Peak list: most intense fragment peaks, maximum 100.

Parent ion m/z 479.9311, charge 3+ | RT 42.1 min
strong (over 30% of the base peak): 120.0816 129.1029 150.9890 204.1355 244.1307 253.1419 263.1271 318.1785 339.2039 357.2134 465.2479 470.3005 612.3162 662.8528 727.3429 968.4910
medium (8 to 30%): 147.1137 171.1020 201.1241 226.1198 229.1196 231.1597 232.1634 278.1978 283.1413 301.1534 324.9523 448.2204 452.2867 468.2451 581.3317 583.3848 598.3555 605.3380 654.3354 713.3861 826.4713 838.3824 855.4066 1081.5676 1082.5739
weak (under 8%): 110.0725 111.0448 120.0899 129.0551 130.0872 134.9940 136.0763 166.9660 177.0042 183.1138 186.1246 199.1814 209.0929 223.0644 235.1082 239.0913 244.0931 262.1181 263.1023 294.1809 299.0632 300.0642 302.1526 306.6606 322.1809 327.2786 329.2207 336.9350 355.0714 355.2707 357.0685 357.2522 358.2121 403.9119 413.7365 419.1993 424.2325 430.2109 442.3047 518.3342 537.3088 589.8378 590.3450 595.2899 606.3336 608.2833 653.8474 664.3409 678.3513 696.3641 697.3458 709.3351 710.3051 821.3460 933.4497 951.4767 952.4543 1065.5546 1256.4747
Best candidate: VQ(+0.98)KLLQDFFNGK (confidence 99%)
Monoisotopic mass: 1436.7664 Da
Cleavages seen: 10 of 11
Taxon: Homo sapiens
Marked peaks:
| m/z | ion |
|---|---|
| 120.0816 | imm(F) |
| 727.3429 | y6 |
| 465.2479 | y4 |
| 129.1029 | y1-H2O |
| 318.1785 | y3 |
| 612.3162 | y5 |
| 470.3005 | b4 |
| 204.1355 | y2 |
| 339.2039 | b3-H2O |
| 357.2134 | b3 |
| 968.4910 | y8 |
| 301.1534 | y3-NH3 |
| 605.3380 | y10(2+) |
| 1082.5739 | y9+i |
| 838.3824 | y7-NH3 |
| 855.4066 | y7 |
| 1081.5676 | y9 |
| 147.1137 | y1 |
| 201.1241 | a2 |
| 826.4713 | b7 |
| 452.2867 | b4-H2O |
| 583.3848 | b5 |
| 229.1196 | b2 |
| 448.2204 | y4-NH3 |
| 419.1993 | y7-H2O(2+) |
| 235.1082 | internal-DF-CO |
| 262.1181 | internal-FN |
| 709.3351 | y6-H2O |
| 442.3047 | a4 |
| 130.0872 | y1-NH3 |
| 413.7365 | b7(2+) |
| 186.1246 | y2-H2O |
| 329.2207 | a3 |
| 595.2899 | y5-NH3 |
| 244.0931 | internal-QD |
| 263.1023 | internal-DF |
| 355.2707 | internal-KLL |
| 306.6606 | y5(2+) |

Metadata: Sample organism: Homo sapiens. Digestion was done with trypsin. Fragmentation method: HCD.